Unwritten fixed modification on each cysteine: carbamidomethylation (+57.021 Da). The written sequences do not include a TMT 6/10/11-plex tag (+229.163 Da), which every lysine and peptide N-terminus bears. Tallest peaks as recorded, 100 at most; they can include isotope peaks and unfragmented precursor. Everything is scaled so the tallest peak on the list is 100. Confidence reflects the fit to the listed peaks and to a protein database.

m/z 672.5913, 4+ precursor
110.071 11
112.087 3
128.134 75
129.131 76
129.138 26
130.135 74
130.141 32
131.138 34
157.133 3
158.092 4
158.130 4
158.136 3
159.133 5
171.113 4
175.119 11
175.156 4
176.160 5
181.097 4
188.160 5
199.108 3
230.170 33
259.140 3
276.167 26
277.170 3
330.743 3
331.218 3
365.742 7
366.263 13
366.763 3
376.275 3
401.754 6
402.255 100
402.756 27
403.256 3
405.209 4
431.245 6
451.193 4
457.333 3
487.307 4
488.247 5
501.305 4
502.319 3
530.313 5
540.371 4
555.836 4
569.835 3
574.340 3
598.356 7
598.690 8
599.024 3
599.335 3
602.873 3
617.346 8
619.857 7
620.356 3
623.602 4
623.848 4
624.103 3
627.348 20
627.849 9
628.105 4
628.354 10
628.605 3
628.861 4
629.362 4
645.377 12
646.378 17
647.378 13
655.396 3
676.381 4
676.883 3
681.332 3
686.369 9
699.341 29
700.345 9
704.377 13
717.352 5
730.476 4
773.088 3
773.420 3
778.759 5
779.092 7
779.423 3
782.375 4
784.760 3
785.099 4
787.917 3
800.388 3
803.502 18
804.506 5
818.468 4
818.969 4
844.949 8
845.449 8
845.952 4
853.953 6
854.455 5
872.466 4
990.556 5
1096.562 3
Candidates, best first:
1) TKDPTHDVKT(+79.97)PNT(+79.97)ETR (98%)
Calculated monoisotopic mass: 2686.3337 Da | Mass error: +0.9 ppm | Protein's organism: Homo sapiens
Fragment assignments: 110.071 (imm. H) | 112.087 (imm. R-NH3) | 128.134 (reporter) | 129.131 (reporter) | 129.138 (reporter) | 130.135 (reporter) | 130.141 (reporter) | 131.138 (reporter) | 158.092 (y1-NH3) | 171.113 (internal PT-CO) | 175.119 (y1) | 181.097 (internal PT-H2O) | 199.108 (internal PT) | 230.170 (whole tag) | 259.140 (y2-NH3) | 276.167 (y2) | 277.170 (y2 isotope) | 331.218 (b1) | 402.255 (b3^2) | 402.756 (b3^2 isotope) | 403.256 (b3^2 2nd isotope) | 405.209 (y3) | 451.193 (internal DPTH) | 457.333 (internal VK) | 488.247 (y4-H3PO4) | 501.305 (b5^2) | 569.835 (b6^2) | 627.348 (b7^2) | 627.849 (b7^2 isotope) | 628.354 (b7^2 2nd isotope) | 628.861 (b7^2 3rd isotope) | 699.341 (y6-H3PO4) | 700.345 (y6-H3PO4 isotope) | 803.502 (b3) | 804.506 (b3 isotope)

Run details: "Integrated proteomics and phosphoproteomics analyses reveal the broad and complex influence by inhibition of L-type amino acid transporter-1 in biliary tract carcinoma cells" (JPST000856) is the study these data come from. The sample originates from Homo sapiens. Sample conditions: strain: KKU-213; material: biliary tract cancer cells; extract: IMAC phosphopeptide enrichment. Protein cleavage by trypsin. The instrument used was Q Exactive.